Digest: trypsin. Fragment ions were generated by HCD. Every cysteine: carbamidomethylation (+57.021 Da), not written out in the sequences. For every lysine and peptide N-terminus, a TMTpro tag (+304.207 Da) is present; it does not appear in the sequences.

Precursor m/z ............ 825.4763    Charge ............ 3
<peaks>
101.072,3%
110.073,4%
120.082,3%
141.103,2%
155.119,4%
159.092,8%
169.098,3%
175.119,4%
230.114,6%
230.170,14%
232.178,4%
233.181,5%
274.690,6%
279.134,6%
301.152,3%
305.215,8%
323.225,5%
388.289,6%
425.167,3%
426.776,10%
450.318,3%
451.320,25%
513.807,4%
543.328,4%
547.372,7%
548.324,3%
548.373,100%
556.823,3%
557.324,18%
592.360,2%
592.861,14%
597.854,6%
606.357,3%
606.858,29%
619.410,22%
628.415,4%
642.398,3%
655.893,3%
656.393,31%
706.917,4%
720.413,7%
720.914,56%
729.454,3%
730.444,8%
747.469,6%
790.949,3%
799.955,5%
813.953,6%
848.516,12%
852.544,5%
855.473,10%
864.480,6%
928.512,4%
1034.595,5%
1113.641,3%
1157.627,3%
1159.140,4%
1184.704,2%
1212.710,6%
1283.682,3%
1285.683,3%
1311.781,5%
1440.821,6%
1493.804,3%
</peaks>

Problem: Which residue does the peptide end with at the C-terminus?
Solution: Lysine (K).

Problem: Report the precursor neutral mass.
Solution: Mass (neutral) 2473.407 Da, computed as (m/z − 1.00728) × 3.

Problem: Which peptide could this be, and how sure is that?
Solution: KDSSSVVEWTQAPK - 0.99

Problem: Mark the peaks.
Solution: y1 (451.320), y2 (548.373), y2++ (274.690), y3 (619.410), y4 (747.469), y5 (848.516), y6 (1034.595), b2 (852.544), b2++ (426.776), b4++ (513.807), b5 (1113.641), b5++ (557.324), b6 (1212.710), b6++ (606.858), b7 (1311.781), b7++ (656.393), b8 (1440.821), b8++ (720.914), b9++ (813.953), b10++ (864.480), b11++ (928.512), y4-H2O (729.454), y4-NH3 (730.444), b5-H2O++ (548.324), b6-H2O++ (597.854), b10-H2O++ (855.473), int. AP-CO (141.103), int. AP (169.098), int. TQ (230.114), int. TQA (301.152), imm(Q) (101.072), imm(W) (159.092), intact tag (305.215)